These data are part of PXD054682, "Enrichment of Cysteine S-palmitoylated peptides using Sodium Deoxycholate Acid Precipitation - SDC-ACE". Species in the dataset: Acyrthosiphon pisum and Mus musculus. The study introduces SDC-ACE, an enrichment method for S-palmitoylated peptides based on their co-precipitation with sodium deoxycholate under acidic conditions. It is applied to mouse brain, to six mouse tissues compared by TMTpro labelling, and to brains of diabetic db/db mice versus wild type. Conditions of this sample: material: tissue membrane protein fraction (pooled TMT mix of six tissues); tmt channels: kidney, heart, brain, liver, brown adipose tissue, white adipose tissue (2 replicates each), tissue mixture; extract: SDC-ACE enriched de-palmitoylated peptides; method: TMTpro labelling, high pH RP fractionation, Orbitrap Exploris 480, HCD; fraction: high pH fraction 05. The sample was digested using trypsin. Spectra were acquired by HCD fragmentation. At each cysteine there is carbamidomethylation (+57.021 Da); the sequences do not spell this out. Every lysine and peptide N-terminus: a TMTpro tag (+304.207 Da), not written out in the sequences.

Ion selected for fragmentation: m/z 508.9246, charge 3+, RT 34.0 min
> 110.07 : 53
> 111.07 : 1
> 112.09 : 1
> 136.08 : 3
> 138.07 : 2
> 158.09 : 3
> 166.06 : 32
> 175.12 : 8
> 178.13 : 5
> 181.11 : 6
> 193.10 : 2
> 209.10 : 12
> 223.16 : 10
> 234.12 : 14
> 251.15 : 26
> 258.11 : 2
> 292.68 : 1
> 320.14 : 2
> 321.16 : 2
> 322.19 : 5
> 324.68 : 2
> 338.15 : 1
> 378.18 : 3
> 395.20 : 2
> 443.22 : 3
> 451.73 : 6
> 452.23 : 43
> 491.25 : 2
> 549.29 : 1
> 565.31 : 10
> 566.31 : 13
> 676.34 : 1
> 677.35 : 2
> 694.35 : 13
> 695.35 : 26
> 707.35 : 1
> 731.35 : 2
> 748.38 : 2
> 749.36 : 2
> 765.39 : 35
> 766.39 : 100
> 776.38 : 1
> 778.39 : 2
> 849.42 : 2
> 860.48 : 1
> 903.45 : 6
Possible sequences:
1. M(ox)SHAATSALCR (confidence 0.90)
Monoisotopic mass: 1523.7509 Da
Error: +0.7 ppm
Bonds covered: 4 of 10
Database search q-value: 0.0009
Source protein: Disco-interacting protein 2 homolog A (Dip2a, Q8BWT5)
Position in protein: 1119-1129
Species: Mus musculus
Measured neutral mass: 1523.752 Da
Order taken from the database: M1-H3, T6-C10
Marked peaks: 175.12 (y1); 707.35 (y6); 778.39 (y7); 849.42 (y8); 676.34 (b3); 158.09 (y1-NH3); 110.07 (imm(H)); 112.09 (imm(R-NH3))